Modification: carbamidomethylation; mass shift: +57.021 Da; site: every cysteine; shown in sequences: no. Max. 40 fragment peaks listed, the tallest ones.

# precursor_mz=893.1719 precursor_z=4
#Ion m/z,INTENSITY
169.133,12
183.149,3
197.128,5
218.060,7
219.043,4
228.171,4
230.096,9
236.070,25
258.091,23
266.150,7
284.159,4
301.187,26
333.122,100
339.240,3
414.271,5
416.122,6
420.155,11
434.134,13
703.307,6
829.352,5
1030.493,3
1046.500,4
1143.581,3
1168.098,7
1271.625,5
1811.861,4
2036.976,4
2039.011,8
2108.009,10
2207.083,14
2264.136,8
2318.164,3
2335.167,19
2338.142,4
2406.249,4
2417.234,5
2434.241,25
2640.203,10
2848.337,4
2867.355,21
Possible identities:
1) KVPLKLDSECSLQGGTTHSPGAAVCGTDPVSSPCG: highly likely, 90%
PTMs: only the fixed ones | Formula: C147H241N43O54S3 | Calculated monoisotopic mass: 3568.6596 Da | Mass error: -0.3 ppm | Intensity explained: 73% | Cleavages seen: 9 of 34 | Observed mass: 3568.658 Da
Ion assignments: 333.122 -> y_3, 236.070 -> y_2, 2434.241 -> b_24, 258.091 -> PC internal, 2867.355 -> b_28, 2335.167 -> b_23, 434.134 -> CGTD internal, 169.133 -> VP-CO internal, 420.155 -> y_4, 230.096 -> PC-CO internal, 2264.136 -> b_22, 2039.011 -> b_19, 1168.098 -> b_23++, 266.150 -> PVS-H2O internal, 218.060 -> y_2-H2O, 703.307 -> y_7, 197.128 -> VP internal, 2406.249 -> a_24, 284.159 -> PVS internal, 228.171 -> b_2, 2318.164 -> b_23-NH3, 339.240 -> PLK internal

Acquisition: The sample comes from Cricetulus griseus. Sample details: strain: CHO cells; material: cells; extract: membrane fraction. Digestion protease: trypsin. Acquisition was done on Q Exactive HF. Note that fragments of known charge are reported as if singly charged.